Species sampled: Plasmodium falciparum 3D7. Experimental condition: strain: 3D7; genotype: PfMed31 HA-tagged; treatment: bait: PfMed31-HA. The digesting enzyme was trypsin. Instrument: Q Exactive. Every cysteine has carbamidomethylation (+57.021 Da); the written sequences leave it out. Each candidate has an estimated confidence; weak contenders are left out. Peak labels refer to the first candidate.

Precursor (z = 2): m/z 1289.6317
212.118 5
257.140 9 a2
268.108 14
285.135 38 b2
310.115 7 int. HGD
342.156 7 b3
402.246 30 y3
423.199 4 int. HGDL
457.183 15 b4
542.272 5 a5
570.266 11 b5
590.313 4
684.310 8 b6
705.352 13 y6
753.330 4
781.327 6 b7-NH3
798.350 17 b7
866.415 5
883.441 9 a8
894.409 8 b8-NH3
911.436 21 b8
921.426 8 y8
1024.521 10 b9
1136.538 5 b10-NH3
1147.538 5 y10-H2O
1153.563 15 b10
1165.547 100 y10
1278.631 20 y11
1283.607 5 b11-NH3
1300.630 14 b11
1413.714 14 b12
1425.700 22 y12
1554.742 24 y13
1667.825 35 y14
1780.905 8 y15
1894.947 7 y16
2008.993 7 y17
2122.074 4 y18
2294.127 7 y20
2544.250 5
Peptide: FHGDLNNILEFIPFSESTDLNR (prob. 0.99)
Mods: none
Monoisotopic mass: 2577.2500 Da
Precursor mass error: -0.4 ppm
Intensity explained: 93%
Backbone bonds with an ion: 14 of 21
Organism: Plasmodium falciparum
Measured neutral mass: 2577.249 Da
Order not fixed by the main ion series: F1-H2, P13-F14, S15-E16, S17-D19, L20-R22